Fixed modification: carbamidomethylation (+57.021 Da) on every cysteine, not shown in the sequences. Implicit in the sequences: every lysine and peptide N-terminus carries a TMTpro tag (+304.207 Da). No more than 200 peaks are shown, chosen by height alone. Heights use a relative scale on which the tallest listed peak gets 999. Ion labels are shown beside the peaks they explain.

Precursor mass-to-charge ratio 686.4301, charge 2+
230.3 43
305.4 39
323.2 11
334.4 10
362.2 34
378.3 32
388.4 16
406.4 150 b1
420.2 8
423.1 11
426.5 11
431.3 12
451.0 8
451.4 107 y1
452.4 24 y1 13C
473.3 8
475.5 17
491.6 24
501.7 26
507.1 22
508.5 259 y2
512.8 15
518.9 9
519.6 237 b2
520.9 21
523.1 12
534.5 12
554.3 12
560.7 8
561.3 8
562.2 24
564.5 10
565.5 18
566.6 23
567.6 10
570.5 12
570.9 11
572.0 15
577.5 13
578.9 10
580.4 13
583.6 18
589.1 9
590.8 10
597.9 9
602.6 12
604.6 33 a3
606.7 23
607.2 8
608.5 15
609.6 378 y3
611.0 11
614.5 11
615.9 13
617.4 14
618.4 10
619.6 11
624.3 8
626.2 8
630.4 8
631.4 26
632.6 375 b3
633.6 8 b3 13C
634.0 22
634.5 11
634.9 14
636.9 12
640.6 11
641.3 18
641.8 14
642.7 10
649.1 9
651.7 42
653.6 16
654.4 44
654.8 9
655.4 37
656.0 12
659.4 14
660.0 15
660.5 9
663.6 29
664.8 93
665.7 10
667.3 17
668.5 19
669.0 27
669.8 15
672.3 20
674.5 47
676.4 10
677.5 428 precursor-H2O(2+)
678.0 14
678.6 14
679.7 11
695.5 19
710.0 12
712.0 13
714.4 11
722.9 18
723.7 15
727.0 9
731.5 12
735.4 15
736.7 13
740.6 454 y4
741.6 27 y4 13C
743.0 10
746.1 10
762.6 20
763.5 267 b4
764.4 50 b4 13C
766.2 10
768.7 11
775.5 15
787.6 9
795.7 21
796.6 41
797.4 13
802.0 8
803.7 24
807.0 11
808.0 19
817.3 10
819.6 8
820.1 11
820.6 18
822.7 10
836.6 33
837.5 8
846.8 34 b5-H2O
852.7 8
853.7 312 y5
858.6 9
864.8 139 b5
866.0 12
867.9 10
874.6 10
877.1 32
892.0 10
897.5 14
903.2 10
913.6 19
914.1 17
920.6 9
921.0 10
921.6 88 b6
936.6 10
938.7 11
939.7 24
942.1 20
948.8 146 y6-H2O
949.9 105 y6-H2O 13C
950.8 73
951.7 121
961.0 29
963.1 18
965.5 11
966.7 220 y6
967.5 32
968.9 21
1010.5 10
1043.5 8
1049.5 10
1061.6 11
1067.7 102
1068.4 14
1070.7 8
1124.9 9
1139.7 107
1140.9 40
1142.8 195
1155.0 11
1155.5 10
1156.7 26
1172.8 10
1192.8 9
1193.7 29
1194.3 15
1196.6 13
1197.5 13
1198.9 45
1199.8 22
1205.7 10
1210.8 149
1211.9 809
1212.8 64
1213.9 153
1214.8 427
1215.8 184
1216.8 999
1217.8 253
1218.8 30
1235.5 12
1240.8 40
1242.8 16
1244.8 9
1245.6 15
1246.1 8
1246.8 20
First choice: TLLMTGK, 0.99
Chemical formula: C49[13C]14H112N10[15N]4O16S | Error: +0.3 ppm | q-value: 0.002 | Protein match: Rod cGMP-specific 3',5'-cyclic phosphodiesterase subunit beta (Pde6b, P23440) | Protein positions: 571-577 | Taxon: Mus musculus | Order taken from the database: none

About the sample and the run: Biological source: Mus musculus. The sample: material: retina; mixed conditions: nine mouse strains at 4, 12 and 18 months, both sexes, plus pooled carrier channel. The proteins were cleaved with trypsin. The instrument was Orbitrap Eclipse, and the fragmentation method was CID. Fragment masses are of low resolution, good to about 0.5 m/z.